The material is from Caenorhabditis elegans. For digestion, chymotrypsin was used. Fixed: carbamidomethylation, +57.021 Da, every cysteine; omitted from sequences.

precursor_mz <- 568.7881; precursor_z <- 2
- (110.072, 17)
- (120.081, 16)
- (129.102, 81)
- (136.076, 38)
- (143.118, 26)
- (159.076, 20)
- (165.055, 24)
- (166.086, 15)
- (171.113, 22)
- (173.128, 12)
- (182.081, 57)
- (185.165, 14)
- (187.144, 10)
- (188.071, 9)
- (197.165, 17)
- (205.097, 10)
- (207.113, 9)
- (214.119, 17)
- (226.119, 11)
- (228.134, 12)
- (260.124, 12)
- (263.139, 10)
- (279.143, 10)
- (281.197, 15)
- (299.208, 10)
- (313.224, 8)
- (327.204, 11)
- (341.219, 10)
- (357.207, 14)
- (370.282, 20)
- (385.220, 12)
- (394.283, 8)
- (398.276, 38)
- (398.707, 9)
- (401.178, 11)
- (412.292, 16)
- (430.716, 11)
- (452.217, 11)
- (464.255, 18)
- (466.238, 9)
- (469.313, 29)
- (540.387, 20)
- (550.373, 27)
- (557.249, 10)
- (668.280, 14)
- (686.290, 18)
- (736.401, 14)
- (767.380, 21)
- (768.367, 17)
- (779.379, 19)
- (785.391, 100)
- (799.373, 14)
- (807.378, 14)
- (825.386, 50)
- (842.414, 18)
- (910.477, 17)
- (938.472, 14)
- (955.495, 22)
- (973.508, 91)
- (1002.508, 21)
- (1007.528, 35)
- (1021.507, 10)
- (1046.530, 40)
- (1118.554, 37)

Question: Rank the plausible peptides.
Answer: ERDRLDGLY
Match probability: 0.99

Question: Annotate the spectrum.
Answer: {"Imm-Y": 136.076, "y1": 182.081, "b4^2": 279.143, "int. DRL": 385.220, "b3": 401.178, "y6": 736.401, "b6-18": 767.380, "b6-17": 768.367, "b6": 785.391, "b7-17": 825.386, "b7": 842.414, "b8-17": 938.472, "b8": 955.495, "y8": 1007.528}

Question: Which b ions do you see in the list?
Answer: b3, b4, b6, b7 and b8.

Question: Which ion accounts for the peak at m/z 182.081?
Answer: The peak at m/z 182.081 is the ion y1, which here means the last residue (Y), charge 1+.

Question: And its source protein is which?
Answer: Succinate dehydrogenase [ubiquinone] iron-sulfur subunit, mitochondrial (sdhb-1, Q09545), residues 190 to 198 (other genes whose proteins hold it: 1).